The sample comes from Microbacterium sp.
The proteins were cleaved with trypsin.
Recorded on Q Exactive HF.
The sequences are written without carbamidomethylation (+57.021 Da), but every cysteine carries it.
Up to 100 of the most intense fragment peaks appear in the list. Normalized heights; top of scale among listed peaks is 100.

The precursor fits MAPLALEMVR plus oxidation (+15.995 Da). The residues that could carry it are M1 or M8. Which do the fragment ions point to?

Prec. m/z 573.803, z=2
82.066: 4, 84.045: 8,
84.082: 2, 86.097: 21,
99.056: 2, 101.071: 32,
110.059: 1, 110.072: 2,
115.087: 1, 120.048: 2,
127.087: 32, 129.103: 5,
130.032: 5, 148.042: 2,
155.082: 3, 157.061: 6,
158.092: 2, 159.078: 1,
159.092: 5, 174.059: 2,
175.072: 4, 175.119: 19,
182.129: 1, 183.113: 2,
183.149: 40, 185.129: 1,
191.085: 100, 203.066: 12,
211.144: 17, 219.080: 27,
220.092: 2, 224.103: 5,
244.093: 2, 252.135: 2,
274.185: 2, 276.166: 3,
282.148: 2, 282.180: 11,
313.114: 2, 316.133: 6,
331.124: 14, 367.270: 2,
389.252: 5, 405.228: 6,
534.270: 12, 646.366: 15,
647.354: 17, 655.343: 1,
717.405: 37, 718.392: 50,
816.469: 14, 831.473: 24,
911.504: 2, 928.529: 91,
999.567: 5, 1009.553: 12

The peptide is M[Oxidation]APLALEMVR; the site is M1. What is seen for b2 at 219.080, y6 at 718.392 and y8 at 928.529 fits M1 and does not fit M8.

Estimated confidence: good, 95%
Peak annotations:
- 175.119: y1
- 274.185: y2
- 405.228: y3
- 534.270: y4
- 647.354: y5
- 718.392: y6
- 831.473: y7
- 928.529: y8
- 999.567: y9
- 219.080: b2
- 316.133: b3
- 158.092: y1-NH3
- 911.504: y8-NH3
- 155.082: b2-CH4SO
- 252.135: b3-CH4SO
- 120.048: a1
- 191.085: a2
- 183.149: internal PL-CO
- 185.129: internal LA
- 211.144: internal PL
- 282.180: internal APL
- 84.045: imm. E-H2O
- 86.097: imm. L/I